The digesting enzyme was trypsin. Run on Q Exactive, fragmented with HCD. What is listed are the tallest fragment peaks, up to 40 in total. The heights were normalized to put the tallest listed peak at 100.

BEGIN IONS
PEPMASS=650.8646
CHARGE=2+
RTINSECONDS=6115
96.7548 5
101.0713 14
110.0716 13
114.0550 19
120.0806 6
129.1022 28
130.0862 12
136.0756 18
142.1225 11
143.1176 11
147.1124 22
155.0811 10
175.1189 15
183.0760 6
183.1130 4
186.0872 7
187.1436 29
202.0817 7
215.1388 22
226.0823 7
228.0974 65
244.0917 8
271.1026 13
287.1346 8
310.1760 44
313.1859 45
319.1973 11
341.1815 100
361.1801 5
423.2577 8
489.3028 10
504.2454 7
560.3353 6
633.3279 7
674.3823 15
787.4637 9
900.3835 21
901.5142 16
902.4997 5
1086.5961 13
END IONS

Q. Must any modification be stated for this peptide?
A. No, there is none to report.

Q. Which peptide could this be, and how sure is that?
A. ITGQNLNAGLTAK - high

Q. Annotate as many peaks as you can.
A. imm Q (101.0713); y1-H2O (129.1022); y1-NH3 (130.0862); y1 (147.1124); a2 (187.1436); b2 (215.1388); int. TGQ (287.1346); y3 (319.1973); y5 (489.3028); y6 (560.3353); y7 (674.3823); y8 (787.4637); y9 (901.5142); y11 (1086.5961)